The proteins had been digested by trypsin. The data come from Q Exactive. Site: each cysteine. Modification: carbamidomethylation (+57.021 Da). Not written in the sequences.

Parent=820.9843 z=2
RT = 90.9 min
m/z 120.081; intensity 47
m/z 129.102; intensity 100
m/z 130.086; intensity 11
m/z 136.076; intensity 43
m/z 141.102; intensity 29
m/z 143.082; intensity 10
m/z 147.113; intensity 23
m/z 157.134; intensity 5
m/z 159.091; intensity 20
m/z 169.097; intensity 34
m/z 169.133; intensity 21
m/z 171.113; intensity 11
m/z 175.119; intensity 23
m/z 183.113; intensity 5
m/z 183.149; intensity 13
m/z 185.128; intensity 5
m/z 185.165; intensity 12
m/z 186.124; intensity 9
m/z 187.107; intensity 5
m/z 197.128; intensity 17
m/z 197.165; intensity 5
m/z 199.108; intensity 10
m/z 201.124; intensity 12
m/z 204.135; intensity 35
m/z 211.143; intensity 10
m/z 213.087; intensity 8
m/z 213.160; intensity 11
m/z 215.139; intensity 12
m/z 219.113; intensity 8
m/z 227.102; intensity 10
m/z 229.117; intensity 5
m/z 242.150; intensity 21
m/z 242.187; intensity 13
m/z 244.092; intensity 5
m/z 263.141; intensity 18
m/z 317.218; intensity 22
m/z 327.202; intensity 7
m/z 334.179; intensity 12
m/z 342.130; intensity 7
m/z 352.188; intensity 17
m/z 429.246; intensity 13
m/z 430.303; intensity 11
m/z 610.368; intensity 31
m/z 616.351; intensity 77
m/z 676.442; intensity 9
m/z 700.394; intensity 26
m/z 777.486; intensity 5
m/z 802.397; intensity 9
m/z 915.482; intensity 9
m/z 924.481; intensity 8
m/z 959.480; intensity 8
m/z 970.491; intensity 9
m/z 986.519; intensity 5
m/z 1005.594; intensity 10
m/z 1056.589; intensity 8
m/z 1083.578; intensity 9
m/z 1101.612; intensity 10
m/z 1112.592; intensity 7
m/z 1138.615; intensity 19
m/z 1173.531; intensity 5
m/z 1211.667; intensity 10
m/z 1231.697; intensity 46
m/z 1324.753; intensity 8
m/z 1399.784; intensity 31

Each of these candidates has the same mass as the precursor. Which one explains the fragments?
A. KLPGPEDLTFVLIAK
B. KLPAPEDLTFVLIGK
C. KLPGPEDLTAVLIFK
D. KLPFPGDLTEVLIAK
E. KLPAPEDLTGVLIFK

The answer is KLPAPEDLTFVLIGK, option B.

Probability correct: 99%
Peaks accounted for:
129.102,y1-H2O+
616.351,y11++
120.081,Imm-F
1231.697,y11+
204.135,y2+
1399.784,y13+
700.394,y13++
147.113,y1+
317.218,y3+
242.187,b2+
430.303,y4+
130.086,y1-NH3+
1005.594,y9+
1211.667,b11+
186.124,y2-H2O+
676.442,y6+
1324.753,b12+
342.130,internal-PED
1112.592,b10+
187.107,y2-NH3+
777.486,y7+